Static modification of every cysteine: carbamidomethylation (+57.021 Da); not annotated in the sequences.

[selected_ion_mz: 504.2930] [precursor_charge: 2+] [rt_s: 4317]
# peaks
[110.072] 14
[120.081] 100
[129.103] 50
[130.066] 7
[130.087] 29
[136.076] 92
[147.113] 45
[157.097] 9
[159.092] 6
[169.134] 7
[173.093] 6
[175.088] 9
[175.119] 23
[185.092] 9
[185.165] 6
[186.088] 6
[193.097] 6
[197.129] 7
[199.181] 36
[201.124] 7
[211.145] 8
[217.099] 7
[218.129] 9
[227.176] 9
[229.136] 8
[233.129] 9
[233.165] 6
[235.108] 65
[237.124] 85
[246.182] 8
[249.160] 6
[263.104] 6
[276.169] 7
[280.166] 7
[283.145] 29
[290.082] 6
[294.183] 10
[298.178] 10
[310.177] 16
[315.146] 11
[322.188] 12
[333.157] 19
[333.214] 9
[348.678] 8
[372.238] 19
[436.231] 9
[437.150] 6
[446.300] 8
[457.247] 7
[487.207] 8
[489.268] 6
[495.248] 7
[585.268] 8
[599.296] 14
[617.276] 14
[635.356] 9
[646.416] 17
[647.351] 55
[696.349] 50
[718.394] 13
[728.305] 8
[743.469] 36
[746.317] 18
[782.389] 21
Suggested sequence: TYPSIISVK 0.99
Monoisotopic mass: 1006.5699 Da
Precursor error: +1.5 ppm
Bond coverage: 6 of 8
Neutral mass: 1006.571 Da
Order not shown by the fragments: T1-Y2, S4-I5
Assigned peaks: y1-18 129.103; y1-17 130.087; Y immonium 136.076; y1 147.113; a2 237.124; y2 246.182; int. PSI-18 280.166; int. PSI 298.178; y3 333.214; y7^2 372.238; y4 446.300; y6 646.416; y7 743.469

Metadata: The sample analysed here came from Bombyx mori. Protease: trypsin. Acquisition: HCD on Orbitrap Exploris 480.